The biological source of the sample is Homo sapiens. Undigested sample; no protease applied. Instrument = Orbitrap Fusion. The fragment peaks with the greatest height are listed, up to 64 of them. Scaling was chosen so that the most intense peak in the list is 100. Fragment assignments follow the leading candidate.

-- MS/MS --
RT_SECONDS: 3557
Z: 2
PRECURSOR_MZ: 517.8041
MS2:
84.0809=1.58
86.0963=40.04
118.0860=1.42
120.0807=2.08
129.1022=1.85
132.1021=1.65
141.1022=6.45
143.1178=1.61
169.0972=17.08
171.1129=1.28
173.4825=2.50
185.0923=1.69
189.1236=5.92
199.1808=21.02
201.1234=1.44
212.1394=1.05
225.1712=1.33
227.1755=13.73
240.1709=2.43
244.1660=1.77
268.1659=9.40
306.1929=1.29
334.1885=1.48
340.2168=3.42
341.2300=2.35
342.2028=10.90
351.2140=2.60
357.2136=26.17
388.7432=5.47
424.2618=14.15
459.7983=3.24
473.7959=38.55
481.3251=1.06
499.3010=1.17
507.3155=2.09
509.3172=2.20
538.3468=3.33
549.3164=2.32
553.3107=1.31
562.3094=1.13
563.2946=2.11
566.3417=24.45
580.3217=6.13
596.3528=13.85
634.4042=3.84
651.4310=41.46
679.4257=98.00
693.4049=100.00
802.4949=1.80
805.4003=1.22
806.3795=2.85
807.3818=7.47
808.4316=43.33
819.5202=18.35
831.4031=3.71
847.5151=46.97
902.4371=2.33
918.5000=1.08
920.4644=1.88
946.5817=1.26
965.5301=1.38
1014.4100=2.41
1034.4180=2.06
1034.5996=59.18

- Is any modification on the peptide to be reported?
  No reportable modification.

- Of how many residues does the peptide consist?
  Residue count: 9.

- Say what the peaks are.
  86.0963 -> imm(L/I), 132.1021 -> y1, 199.1808 -> a2, 227.1755 -> b2, 342.2028 -> b3, 351.2140 -> int(PPR), 499.3010 -> y4, 562.3094 -> int(PPRPN), 596.3528 -> y5, 693.4049 -> y6, 808.4316 -> y7, 1034.5996 -> p

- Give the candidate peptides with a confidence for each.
  LLDPPRPNL [high, 99%]
Probably co-isolated: RLAPAGIPAVA (2+, m/z 518.32): 189.1236 -> y2, 341.2300 -> b3, 357.2136 -> y4, 509.3172 -> b5, 566.3417 -> b6, 679.4257 -> b7, 847.5151 -> b9, 946.5817 -> b10